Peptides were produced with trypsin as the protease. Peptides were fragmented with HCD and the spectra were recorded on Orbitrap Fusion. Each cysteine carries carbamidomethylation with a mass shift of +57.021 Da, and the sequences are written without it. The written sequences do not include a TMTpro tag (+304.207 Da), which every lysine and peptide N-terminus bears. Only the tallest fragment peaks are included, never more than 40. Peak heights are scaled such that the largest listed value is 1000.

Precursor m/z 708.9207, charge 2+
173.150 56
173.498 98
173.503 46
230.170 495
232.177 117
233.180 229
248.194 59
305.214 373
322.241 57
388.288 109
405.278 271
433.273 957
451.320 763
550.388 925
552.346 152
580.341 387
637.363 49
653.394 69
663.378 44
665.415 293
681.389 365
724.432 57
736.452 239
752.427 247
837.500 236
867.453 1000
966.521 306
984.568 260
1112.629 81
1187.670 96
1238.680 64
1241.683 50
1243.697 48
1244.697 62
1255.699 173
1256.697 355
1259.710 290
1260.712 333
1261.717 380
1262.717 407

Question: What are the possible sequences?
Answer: QFTADVK [high, 99%]

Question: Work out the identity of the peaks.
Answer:
305.214  cleaved tag
405.278  a1+
433.273  b1+
451.320  y1+
550.388  y2+
552.346  a2+
580.341  b2+
653.394  a3+
663.378  b3-H2O+
665.415  y3+
681.389  b3+
724.432  a4+
736.452  y4+
752.427  b4+
837.500  y5+
867.453  b5+
966.521  b6+
984.568  y6+

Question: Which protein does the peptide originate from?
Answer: Protein SGT1 homolog (Sugt1, B0BN85), residues 239 to 245.

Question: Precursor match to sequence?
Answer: Since the calculated m/z is 708.9208, the error works out to -0.1 ppm.